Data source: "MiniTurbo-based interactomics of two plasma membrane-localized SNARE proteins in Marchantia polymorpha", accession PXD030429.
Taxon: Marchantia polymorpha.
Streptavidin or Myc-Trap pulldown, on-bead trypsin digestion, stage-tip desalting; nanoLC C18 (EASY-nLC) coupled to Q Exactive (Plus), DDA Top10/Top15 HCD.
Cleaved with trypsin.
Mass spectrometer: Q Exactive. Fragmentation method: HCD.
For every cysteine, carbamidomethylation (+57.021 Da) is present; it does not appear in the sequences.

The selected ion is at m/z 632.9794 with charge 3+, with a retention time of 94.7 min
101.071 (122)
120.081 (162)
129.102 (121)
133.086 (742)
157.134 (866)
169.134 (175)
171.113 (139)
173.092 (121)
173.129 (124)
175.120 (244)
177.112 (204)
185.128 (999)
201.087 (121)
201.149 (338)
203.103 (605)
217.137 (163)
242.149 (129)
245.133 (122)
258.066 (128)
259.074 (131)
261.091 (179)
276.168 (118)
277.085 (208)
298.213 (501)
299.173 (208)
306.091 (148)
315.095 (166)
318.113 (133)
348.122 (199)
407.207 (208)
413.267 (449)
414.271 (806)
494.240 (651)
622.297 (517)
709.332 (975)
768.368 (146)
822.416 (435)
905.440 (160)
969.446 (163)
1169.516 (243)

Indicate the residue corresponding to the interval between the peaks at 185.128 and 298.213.
A gap of 113.085 fits leucine or isoleucine (L/I), residue mass 113.084.

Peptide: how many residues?
Residues: 17.

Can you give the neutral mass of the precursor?
The value is 1895.916 Da, the product of (m/z − 1.00728) and 3.

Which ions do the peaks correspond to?
y1 at 175.120, y2 at 276.168, y3 at 407.207, y4 at 494.240, y5 at 622.297, y6 at 709.332, y7 at 822.416, y8 at 969.446, y10 at 1169.516, b2 at 185.128, b3 at 298.213, a2 at 157.134, GI internal at 171.113, AE-CO internal at 173.092, AE internal at 201.087, LM-CO internal at 217.137, GIA internal at 242.149, LM internal at 245.133, EM[+15.9949]-H2O internal at 259.074, ME internal at 261.091, EM[+15.9949] internal at 277.085, MEG internal at 318.113, AEM[+15.9949] internal at 348.122, imm. Q at 101.071

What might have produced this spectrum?
- ALLMEGIAEM[+15.9949]LSQSMTR (prob. 98%)

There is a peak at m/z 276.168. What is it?
m/z 276.168 is identified as y2, representing the last 2 residues (TR), charge 1+.

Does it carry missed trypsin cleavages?
None.

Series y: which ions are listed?
y1, y2, y3, y4, y5, y6, y7, y8 and y10.